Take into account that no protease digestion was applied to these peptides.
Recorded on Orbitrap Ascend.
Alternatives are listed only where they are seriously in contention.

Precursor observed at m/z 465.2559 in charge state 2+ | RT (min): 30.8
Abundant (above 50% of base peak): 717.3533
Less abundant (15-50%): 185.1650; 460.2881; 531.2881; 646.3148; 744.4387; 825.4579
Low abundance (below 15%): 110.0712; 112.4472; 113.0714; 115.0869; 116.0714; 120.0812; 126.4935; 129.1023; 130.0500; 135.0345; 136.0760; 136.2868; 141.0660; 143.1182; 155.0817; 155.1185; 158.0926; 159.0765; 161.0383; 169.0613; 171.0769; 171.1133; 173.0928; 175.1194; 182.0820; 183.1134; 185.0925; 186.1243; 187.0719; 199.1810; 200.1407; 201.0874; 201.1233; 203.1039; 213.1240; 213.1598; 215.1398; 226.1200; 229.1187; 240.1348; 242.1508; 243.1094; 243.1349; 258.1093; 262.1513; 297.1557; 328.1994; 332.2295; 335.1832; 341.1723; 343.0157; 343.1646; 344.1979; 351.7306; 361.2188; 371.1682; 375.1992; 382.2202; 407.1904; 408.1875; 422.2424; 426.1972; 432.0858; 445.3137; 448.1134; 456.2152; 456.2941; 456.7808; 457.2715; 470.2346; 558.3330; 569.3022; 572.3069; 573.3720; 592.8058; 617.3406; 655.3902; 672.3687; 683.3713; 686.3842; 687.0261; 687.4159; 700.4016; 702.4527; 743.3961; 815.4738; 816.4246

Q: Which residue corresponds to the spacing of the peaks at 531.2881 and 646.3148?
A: The step is 115.0267; aspartate (D) has residue mass 115.0269 and matches it.

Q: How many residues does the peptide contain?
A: It has 9 residues.

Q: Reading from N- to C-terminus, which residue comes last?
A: Arginine [R].

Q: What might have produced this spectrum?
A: LVADGVAER 0.99

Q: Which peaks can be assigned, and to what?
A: 717.3533 -> y7, 185.1650 -> a2, 531.2881 -> y5, 646.3148 -> y6, 213.1598 -> b2, 816.4246 -> y8, 158.0926 -> y1-NH3, 175.1194 -> y1, 159.0765 -> internal-AD-CO, 187.0719 -> internal-AD, 173.0928 -> internal-AE-CO, 375.1992 -> y3, 143.1182 -> internal-VA-CO, 171.1133 -> internal-VA, 201.0874 -> internal-AE, 343.1646 -> internal-VADG
Looks chimeric with: NAGNIVVSR [z=2] - 243.1094 -> b3, 262.1513 -> y2, 361.2188 -> y3, 460.2881 -> y4, 470.2346 -> b5, 569.3022 -> b6, 573.3720 -> y5, 687.4159 -> y6, 744.4387 -> y7, 815.4738 -> y8